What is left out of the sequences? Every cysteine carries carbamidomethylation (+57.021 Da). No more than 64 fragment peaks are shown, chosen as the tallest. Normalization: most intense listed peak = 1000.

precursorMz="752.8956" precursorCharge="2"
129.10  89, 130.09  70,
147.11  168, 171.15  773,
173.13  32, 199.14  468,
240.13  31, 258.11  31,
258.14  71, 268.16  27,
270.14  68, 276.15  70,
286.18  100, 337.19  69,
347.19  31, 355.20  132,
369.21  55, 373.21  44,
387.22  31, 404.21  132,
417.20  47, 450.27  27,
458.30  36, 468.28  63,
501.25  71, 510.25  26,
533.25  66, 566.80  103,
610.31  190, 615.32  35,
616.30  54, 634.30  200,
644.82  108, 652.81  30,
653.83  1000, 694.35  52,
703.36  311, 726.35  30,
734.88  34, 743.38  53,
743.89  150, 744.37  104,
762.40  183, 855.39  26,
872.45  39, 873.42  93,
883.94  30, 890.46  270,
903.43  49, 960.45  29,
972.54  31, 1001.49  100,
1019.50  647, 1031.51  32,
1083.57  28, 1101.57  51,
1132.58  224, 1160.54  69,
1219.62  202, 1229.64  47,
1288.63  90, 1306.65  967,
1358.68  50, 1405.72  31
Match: VVSSIEQKTEGAEK - 0.99
Cleavages seen: 13 of 13
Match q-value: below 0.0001
Observed mass: 1503.777 Da
Peaks accounted for: y12(2+) (653.83), y12 (1306.65), a2 (171.15), y9 (1019.50), b2 (199.14), y13(2+) (703.36), y8 (890.46), y10 (1132.58), y11 (1219.62), y6 (634.30), y11(2+) (610.31), y7 (762.40), y1 (147.11), prec-H2O(2+) (743.89), y4 (404.21), b4-H2O (355.20), y12-H2O(2+) (644.82), y10(2+) (566.80), b3 (286.18), y9-H2O (1001.49), y8-NH3 (873.42), y12-H2O (1288.63), y1-H2O (129.10), y2-H2O (258.14), y9-H2O(2+) (501.25), y2 (276.15), y1-NH3 (130.09), y5 (533.25), b5-H2O (468.28), y6-H2O (616.30), y13-H2O(2+) (694.35), b10 (1101.57), b13 (1358.68), int(SSIE) (417.20), b12 (1229.64), b4 (373.21), y8-H2O (872.45), b12(2+) (615.32), int(EQ) (258.11), y3 (347.19), int(VSSI) (387.22), y13 (1405.72), b9 (972.54), b10-H2O (1083.57), b3-H2O (268.16), y9(2+) (510.25)

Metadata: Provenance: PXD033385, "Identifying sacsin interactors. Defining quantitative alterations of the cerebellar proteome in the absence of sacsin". Species listed for the study: Homo sapiens and Mus musculus. Peptides were produced with trypsin as the protease. Ion dissociation was performed by HCD.